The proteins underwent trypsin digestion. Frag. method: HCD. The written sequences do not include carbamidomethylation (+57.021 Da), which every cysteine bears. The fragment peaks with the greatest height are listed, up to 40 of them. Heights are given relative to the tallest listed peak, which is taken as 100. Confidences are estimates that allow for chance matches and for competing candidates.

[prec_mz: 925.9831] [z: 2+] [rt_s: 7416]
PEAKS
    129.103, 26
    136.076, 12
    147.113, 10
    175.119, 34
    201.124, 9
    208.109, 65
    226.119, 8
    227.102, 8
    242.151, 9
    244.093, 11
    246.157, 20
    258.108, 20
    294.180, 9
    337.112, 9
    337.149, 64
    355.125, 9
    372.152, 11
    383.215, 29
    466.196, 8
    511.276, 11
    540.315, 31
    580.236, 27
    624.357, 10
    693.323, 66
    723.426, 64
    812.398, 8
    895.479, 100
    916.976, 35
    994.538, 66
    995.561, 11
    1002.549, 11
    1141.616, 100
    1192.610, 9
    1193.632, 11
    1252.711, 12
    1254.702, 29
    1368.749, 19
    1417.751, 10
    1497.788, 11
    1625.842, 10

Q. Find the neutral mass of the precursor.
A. Using (m/z − 1.00728) × 2, the mass is 1849.952 Da.

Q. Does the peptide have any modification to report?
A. Nope.

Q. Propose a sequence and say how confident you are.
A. QPQENLFVGDVLQHAR
Match probability: 0.99

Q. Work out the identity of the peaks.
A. 175.119 y(1), 246.157 y(2), 383.215 y(3), 511.276 y(4), 624.357 y(5), 723.426 y(6), 895.479 y(8), 994.538 y(9), 1141.616 y(10), 1254.702 y(11), 1368.749 y(12), 1497.788 y(13), 1625.842 y(14), 226.119 b(2), 208.109 b(2)-H2O, 337.149 b(3)-NH3, 466.196 b(4)-NH3, 580.236 b(5)-NH3, 693.323 b(6)-NH3, 916.976 p-H2O++, 242.151 int LQ, 244.093 int EN, 258.108 int QE, 372.152 int QEN

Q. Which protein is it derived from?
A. UDP-GlcNAc:betaGal beta-1,3-N-acetylglucosaminyltransferase 7 (B3GNT7, Q8NFL0), residues 258 to 273.

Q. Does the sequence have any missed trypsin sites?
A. The peptide contains none.

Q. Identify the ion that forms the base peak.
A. The peak at m/z 895.479 is assigned to y(8), which represents the last 8 residues (GDVLQHAR), charge 1+.